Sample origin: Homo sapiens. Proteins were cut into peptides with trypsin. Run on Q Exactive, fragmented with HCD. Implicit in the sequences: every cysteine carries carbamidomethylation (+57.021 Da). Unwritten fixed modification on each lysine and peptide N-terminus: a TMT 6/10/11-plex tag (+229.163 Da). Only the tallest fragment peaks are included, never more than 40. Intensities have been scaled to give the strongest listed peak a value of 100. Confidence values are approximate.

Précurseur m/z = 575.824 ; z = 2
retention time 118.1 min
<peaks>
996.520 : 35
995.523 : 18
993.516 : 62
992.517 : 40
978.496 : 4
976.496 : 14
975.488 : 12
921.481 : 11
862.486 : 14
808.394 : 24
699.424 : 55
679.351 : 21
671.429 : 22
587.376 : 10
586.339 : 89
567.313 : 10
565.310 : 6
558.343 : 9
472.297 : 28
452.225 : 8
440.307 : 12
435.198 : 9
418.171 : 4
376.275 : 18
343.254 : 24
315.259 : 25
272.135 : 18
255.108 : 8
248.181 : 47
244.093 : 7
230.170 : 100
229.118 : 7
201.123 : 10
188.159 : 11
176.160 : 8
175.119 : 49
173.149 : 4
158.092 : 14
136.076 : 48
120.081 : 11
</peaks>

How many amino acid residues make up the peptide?
Residues: 7.

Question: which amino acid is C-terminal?
R (arginine).

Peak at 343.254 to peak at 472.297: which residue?
The observed gap, 129.043, agrees with the residue mass of glutamate (E), 129.043.

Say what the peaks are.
{"tag ion": 230.170, "b3": 586.339, "b4": 699.424, "y1": 175.119, "imm. Y": 136.076, "b2": 472.297, "a1": 315.259, "b1": 343.254, "y6": 808.394, "a4": 671.429, "y5": 679.351, "y2-NH3": 272.135, "y1-NH3": 158.092, "b5": 862.486, "parent-NH3^2": 567.313, "a3": 558.343, "y3-NH3": 435.198, "y3": 452.225, "internal EN": 244.093, "y4": 565.310}

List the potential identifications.
IENIYNR (0.99)

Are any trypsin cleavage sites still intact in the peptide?
No missed sites.

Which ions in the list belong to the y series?
y1, y3, y4, y5 and y6.

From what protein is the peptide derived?
Long-chain-fatty-acid--CoA ligase 5 (ACSL5, Q9ULC5), residues 558 to 564.

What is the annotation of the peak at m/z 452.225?
The peak at m/z 452.225 is y3: the last 3 residues (YNR), charge 1+.